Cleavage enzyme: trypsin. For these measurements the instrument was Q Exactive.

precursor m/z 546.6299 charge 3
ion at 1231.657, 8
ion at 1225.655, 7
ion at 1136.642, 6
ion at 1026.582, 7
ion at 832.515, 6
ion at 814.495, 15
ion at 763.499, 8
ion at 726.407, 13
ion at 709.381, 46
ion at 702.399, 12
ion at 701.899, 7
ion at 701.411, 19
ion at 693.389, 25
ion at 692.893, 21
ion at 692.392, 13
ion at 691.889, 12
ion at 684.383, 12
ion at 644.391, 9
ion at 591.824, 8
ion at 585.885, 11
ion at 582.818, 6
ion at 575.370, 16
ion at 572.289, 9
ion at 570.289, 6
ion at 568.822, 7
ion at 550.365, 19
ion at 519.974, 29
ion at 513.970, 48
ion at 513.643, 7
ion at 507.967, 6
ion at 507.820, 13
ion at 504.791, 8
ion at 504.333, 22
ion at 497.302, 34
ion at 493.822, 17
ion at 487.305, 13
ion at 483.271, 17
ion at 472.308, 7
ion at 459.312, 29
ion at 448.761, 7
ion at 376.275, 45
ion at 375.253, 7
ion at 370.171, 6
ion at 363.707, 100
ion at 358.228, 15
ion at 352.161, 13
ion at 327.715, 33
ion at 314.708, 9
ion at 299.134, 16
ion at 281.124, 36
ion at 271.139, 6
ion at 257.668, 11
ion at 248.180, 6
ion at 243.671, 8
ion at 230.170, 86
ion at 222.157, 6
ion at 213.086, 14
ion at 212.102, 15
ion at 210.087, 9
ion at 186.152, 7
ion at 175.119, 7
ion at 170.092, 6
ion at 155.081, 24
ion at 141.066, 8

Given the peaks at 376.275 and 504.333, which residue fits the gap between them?
The spacing comes out at 128.058. That corresponds to glutamine (Q), residue mass 128.059.

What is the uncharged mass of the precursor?
A neutral mass of 1636.868 Da follows from (m/z − 1.00728) × 3.

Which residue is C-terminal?
Lysine, K.

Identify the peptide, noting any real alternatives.
(tmt)-QRPDLGS(ph)AQK(tmt)
Estimated probability: 99%

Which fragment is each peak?
376.275: y1 | 504.333: y2 | 575.370: y3 | 358.228: b1 | 257.668: b2^2 | 726.407: b4 | 363.707: b4^2 | 448.761: b6^2 | 487.305: y2-17 | 644.391: y4-98 | 701.411: y5-98 | 814.495: y6-98 | 1026.582: y8-98 | 497.302: b2-17 | 709.381: b4-17 | 483.271: b7-98^2 | 582.818: b9-98^2 | 513.970: p-98^3 | 213.086: int PD | 230.170: tag ion

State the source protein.
DNA replication licensing factor MCM4 (MCM4, P33991), residues 114 to 123.

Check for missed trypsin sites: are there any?
None were missed.

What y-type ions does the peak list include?
y1, y2 and y3.